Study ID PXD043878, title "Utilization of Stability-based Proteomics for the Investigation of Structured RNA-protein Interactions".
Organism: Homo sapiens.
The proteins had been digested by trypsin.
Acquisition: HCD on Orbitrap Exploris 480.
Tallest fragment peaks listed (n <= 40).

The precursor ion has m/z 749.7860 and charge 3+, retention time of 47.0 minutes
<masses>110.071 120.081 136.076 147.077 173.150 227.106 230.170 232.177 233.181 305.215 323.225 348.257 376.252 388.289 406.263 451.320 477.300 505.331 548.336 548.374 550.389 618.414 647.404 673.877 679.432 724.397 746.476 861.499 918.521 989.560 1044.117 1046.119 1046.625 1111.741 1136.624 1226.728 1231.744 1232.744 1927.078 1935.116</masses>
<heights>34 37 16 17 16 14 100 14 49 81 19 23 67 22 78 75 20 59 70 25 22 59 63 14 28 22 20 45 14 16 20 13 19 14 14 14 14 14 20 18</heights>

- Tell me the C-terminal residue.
  Lysine, K.

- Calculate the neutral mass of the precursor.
  Neutral mass: 2246.336 Da; formula: (m/z − 1.00728) × 3.

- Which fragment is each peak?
  451.320: y1 +K(+304.21), 550.389: y2 +V, 679.432: y3 +E, 1111.741: y4 +K(+304.21), 376.252: b1 +(+304.21)-A, 477.300: b2 +T, 548.336: b3 +A, 647.404: b4 +V, 746.476: b5 +V, 861.499: b6 +D, 918.521: b7 +G, 989.560: b8 +A, 1136.624: b9 +F, 348.257: a1, 120.081: immonium F, 305.215: tag ion

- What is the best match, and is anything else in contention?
  (+304.21)-ATAVVDGAFK(+304.21)EVK(+304.21), probability 0.99

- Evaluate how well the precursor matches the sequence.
  Theoretical m/z = 749.7891, thus error = -4.2 ppm.

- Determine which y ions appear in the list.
  y1, y2, y3 and y4.